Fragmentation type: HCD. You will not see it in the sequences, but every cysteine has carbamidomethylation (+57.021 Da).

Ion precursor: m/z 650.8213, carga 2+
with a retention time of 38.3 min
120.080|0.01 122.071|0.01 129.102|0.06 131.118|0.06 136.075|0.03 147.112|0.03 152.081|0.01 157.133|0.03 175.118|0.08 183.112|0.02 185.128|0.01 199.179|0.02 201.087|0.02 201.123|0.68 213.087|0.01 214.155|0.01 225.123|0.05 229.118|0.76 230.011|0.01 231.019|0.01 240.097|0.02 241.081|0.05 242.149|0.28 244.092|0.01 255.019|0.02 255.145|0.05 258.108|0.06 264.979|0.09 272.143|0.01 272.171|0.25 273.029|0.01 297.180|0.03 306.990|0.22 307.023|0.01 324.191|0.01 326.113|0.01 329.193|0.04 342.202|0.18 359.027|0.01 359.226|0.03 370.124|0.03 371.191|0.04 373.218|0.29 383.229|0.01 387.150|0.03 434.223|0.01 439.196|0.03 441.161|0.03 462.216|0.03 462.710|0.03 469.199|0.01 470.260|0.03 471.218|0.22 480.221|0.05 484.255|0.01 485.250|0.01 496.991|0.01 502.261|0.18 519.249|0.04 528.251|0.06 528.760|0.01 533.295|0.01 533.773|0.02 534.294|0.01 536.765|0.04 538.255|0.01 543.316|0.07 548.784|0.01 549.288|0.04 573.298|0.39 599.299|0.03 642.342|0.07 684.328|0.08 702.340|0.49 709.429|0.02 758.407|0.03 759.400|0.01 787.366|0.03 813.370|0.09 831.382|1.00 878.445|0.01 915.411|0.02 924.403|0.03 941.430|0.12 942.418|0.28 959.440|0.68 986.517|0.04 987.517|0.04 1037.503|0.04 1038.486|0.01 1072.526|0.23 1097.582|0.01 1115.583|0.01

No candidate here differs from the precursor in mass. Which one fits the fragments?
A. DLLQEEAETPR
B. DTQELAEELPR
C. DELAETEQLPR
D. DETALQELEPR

DLLQEEAETPR, option A.

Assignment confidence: secure
Fragment matches: 175.118 -> y1 | 201.087 -> int EA | 201.123 -> a2 | 214.155 -> int LQ-CO | 229.118 -> b2 | 240.097 -> int QE-H2O | 242.149 -> int LQ | 255.145 -> y2-NH3 | 258.108 -> int QE | 272.171 -> y2 | 324.191 -> b3-H2O | 342.202 -> b3 | 371.191 -> int LQE | 373.218 -> y3 | 387.150 -> int QEE | 470.260 -> b4 | 471.218 -> y8-H2O 2+ | 480.221 -> y8 2+ | 484.255 -> y4-H2O | 502.261 -> y4 | 528.251 -> y9-NH3 2+ | 536.765 -> y9 2+ | 573.298 -> y5 | 599.299 -> b5 | 684.328 -> y6-H2O | 702.340 -> y6 | 813.370 -> y7-H2O | 831.382 -> y7 | 941.430 -> y8-H2O | 942.418 -> y8-NH3 | 959.440 -> y8 | 1072.526 -> y9